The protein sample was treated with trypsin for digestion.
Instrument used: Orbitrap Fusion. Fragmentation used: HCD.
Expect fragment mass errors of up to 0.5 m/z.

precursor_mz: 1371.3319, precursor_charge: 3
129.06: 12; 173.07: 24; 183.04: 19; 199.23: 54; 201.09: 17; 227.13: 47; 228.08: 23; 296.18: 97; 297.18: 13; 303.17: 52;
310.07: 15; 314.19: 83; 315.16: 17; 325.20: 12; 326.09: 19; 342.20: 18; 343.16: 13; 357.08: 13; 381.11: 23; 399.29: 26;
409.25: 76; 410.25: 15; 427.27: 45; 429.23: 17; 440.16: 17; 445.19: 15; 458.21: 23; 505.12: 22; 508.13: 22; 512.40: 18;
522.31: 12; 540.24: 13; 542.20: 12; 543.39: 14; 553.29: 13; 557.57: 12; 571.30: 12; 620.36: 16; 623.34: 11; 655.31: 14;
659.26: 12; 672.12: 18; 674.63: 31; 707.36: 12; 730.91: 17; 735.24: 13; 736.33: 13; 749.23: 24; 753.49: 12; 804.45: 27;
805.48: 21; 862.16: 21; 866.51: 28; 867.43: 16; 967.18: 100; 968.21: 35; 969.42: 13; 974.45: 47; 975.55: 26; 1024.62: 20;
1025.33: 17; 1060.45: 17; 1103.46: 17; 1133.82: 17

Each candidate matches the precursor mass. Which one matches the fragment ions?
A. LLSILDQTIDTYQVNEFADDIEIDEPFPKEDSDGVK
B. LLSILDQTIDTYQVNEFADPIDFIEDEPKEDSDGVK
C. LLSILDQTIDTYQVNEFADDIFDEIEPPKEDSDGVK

The answer is B.

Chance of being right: 99%
Fragment assignments:
ion	m/z
y1-H2O	129.06
a2	199.23
b2	227.13
b3-H2O	296.18
y3	303.17
b3	314.19
a4	399.29
b4-H2O	409.25
b4-H2O isotope	410.25
b4	427.27
y5	505.12
a5	512.40
b5-H2O	522.31
y6	620.36
b6	655.31
y13++	730.91
y7	749.23
y14++	804.45
b8-H2O	866.51
y25+++ or y17++	967.18
y9	974.45
y9 isotope	975.55
y18++	1024.62
y19++	1060.45
y10	1103.46
y20++	1133.82